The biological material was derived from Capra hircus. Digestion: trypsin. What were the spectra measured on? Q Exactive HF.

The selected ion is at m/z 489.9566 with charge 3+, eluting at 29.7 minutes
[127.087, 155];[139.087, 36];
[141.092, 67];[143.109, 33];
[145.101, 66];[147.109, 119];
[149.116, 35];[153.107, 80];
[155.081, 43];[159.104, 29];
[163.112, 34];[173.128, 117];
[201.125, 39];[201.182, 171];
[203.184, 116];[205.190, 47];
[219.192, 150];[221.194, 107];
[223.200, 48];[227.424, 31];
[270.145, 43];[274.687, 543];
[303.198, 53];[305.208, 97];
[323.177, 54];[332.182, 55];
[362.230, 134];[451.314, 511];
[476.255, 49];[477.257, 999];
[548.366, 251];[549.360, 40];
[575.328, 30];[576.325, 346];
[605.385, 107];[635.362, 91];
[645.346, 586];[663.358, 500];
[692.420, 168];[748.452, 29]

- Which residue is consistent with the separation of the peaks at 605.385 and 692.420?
  The residue mass of serine (S) is 87.032, which matches the gap of 87.035.

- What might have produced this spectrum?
  (itraq8)-GDVSISGPK(itraq8)
Chance of being right: 99%
Close rivals: -

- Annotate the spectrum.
  int(GP-CO) at 127.087, int(GP) at 155.081, y2^2+ at 274.687, y3^2+ at 303.198, whole tag at 305.208, b1 at 362.230, y1 at 451.314, b2 at 477.257, y2 at 548.366, b3 at 576.325, y3 at 605.385, a4 at 635.362, b4-H2O at 645.346, b4 at 663.358, y4 at 692.420

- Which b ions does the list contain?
  b1, b2, b3 and b4.

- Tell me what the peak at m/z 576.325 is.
  m/z 576.325 represents b3, namely the first 3 residues (GDV), charge 1+.

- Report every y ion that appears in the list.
  y1, y2, y3 and y4.

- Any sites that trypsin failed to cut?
  Zero missed sites.